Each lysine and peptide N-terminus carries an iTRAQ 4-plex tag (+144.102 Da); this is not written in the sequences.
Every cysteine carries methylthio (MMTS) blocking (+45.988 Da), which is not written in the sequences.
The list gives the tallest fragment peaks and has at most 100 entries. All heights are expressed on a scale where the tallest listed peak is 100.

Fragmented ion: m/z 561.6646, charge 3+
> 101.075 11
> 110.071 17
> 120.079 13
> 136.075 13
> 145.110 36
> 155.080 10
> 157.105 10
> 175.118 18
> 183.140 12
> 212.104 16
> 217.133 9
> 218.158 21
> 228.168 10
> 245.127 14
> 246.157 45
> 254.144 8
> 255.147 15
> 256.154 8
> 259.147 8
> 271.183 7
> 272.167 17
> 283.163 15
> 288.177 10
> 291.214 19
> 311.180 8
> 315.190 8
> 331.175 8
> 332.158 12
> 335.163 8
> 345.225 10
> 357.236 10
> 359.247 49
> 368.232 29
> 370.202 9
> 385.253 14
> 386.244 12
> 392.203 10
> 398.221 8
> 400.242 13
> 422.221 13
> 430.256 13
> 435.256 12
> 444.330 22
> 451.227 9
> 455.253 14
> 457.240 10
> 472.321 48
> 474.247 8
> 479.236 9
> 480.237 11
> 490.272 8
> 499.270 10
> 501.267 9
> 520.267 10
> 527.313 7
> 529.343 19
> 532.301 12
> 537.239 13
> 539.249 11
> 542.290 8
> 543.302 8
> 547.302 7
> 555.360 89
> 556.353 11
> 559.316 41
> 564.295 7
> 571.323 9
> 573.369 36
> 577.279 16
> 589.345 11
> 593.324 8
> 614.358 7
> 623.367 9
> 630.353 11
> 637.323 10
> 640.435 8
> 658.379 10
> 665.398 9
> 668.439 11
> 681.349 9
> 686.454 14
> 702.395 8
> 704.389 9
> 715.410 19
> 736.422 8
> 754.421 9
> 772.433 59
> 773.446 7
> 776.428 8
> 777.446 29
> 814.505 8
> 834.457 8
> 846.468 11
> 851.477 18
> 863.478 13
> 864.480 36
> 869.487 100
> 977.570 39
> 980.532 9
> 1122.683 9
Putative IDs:
1. TLLTLQPGGVSSPIR, 0.80
2. TLITLQPGGVSSPIR, 0.20
Mass alone cannot separate the I and L versions.
Fragment annotation (first sequence):
155.080	int(PG)
175.118	y1
212.104	int(PGG)
218.158	a1
246.157	b1
359.247	b2
368.232	y3-NH3
385.253	y3
444.330	a3
455.253	y4-NH3
472.321	b3
490.272	y10-H2O++
499.270	y10++
542.290	y5-NH3
547.302	y11-NH3++
555.360	b4-H2O
559.316	y5
573.369	b4
658.379	y6
668.439	b5-H2O
686.454	b5
715.410	y7
754.421	y8-H2O
772.433	y8
814.505	b6
851.477	y9-H2O
869.487	y9
980.532	y10-NH3

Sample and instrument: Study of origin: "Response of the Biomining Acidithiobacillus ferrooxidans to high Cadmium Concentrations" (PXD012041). Taxonomy: Acidithiobacillus ferrooxidans ATCC 53993. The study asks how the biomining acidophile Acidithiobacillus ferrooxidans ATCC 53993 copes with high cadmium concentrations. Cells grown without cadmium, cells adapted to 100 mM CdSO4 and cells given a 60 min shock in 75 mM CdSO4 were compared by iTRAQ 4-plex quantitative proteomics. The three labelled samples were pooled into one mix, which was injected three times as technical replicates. Recorded for this sample: strain: ATCC 53993; material: cells; itraq mix: control (114), adapted to 100 mM CdSO4 (115), 60 min shock in 75 mM CdSO4 (116). Proteolysis was carried out with trypsin. MS used: TripleTOF 5600.